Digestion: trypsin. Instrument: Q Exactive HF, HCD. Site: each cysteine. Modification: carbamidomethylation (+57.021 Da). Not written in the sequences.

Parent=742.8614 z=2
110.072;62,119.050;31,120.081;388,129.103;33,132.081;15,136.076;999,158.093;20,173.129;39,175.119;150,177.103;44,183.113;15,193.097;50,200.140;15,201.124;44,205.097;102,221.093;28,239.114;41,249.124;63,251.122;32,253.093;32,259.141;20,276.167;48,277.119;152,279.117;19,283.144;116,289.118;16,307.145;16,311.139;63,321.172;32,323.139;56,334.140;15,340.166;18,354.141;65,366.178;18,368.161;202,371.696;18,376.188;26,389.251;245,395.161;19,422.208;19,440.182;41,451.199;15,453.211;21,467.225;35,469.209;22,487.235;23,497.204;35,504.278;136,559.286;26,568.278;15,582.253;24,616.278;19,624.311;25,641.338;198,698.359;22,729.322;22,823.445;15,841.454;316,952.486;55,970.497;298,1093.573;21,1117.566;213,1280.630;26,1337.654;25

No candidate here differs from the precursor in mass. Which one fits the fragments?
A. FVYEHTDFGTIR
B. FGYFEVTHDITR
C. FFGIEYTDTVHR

The answer is B.

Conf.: firm, 99%
Explained peaks:
mz,ion
175.119,y1
276.167,y2
389.251,y3
504.278,y4
641.338,y5
371.696,y6++
841.454,y7
970.497,y8
1117.566,y9
559.286,y9++
1280.630,y10
1337.654,y11
205.097,b2
368.161,b3
158.093,y1-NH3
259.141,y2-NH3
624.311,y5-NH3
823.445,y7-H2O
952.486,y8-H2O
177.103,a2
340.166,a3
173.129,internal VT-CO
183.113,internal VT-H2O
193.097,internal GY-CO
201.124,internal VT
221.093,internal GY
239.114,internal TH
249.124,internal FE-CO
253.093,internal HD
277.119,internal FE
283.144,internal YF-CO
311.139,internal YF
354.141,internal THD
366.178,internal HDI
376.188,internal FEV
440.182,internal YFE
453.211,internal VTHD
467.225,internal EVTH
497.204,internal GYFE
110.072,immonium H
120.081,immonium F
136.076,immonium Y